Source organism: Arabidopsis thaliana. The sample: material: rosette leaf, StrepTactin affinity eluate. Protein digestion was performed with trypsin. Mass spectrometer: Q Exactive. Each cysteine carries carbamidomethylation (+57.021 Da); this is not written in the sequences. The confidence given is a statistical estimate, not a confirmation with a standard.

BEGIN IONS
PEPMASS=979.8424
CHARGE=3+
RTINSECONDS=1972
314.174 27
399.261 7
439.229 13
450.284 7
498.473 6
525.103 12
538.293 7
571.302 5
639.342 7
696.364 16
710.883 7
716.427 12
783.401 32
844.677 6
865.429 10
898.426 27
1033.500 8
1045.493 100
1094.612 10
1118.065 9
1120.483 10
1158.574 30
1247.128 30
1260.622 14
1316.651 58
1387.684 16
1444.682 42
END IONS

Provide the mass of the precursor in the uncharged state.
The neutral mass is 2936.505 Da, from (m/z − 1.00728) × 3.

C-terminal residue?
Residue: arginine (R).

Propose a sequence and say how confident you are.
VVDLPPAAIAFNPSTGAGTIFDSGTVYTR (confidence 0.99)

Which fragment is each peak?
439.229 y3
538.293 y4
639.342 y5
696.364 y6
783.401 y7
898.426 y8
1045.493 y9
1158.574 y10
1316.651 y12
1387.684 y13
1444.682 y14
865.429 y17^2+
314.174 b3
1094.612 b11
1247.128 y25-H2O^2+

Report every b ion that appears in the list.
b3 and b11.